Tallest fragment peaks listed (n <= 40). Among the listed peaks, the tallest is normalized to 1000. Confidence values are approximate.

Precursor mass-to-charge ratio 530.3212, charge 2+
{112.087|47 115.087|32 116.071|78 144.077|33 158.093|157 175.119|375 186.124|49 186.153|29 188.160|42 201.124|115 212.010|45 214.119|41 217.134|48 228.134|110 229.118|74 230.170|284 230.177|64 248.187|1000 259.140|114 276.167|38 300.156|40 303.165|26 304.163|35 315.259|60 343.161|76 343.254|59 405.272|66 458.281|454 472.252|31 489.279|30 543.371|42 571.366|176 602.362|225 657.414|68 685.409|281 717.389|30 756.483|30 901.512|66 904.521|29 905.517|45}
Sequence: [TMT6plex]-LDINVTR (prob. 0.99)
Modified residues: a TMT 6/10/11-plex tag on the N-terminus
Formula: C43[13C]4H83N12[15N]O14
Share of listed intensity explained: 63%
Cleavages seen: 6 of 6
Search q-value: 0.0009
Protein's organism: Drosophila melanogaster
Neutral mass: 1058.628 Da
Order not shown by the fragments: none
Fragment ions: 458.281: b2, 175.119: y1, 230.170: intact tag, 685.409: b4, 602.362: y5, 571.366: b3, 158.093: y1-NH3, 201.124: VT internal, 259.140: y2-NH3, 228.134: IN internal, 343.161: DIN internal, 229.118: DI internal, 657.414: a4, 315.259: a1, 343.254: b1, 186.124: NV-CO internal, 112.087: immonium R-NH3, 543.371: a3, 214.119: NV internal, 276.167: y2, 472.252: y4-NH3, 717.389: y6, 489.279: y4

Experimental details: The sample is from Drosophila melanogaster. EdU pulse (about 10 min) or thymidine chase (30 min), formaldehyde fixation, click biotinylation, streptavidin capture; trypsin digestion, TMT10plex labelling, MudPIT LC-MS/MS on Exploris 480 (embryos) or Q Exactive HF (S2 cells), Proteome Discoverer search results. Sample conditions: material: whole embryos; time: 3-5 h after egg laying (post-MZT); extract: iPOND streptavidin pull-down of EdU-labelled nascent chromatin; multiplexed conditions: EdU pulse and thymidine chase replicates. Digestion was done with trypsin. The experiment used HCD for fragmentation.